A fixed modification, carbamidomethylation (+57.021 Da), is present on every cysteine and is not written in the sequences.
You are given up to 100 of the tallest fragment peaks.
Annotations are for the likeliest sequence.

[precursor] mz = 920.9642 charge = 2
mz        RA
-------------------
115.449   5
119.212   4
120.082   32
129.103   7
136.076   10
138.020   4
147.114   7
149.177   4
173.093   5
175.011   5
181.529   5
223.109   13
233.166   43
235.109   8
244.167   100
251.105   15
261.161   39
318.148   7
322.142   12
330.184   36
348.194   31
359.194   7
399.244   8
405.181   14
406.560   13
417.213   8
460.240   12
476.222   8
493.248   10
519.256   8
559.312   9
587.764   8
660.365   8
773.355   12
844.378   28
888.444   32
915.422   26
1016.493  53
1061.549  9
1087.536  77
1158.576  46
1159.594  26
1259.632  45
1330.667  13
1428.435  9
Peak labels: 147.114 y1 +K, 244.167 y2 +P, 359.194 y3 +D, 460.240 y4 +T, 559.312 y5 +V, 660.365 y6 +T, 888.444 y8 +NN, 1087.536 y10 +AQ, 1158.576 y11 +A, 1259.632 y12 +T, 1330.667 y13 +A, 261.161 b2 +LF, 348.194 b3 +S, 129.103 y1-H2O, 330.184 b3-H2O, 493.248 b4-H2O, 233.166 a2, 173.093 internal-AT, 223.109 internal-SY-CO, 235.109 internal-FS, 251.105 internal-SY, 322.142 internal-SYA, 120.082 imm. F, 136.076 imm. Y
Ranking:
1. LFSYATAAQNNTVTDPK: 0.99
Matched intensity: 70%
Bond coverage: 13 of 16
Neutral mass: 1839.914 Da
Order taken from the database: L1-F2, A8-Q9

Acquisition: Sample species: Homo sapiens. Fragmentation by HCD.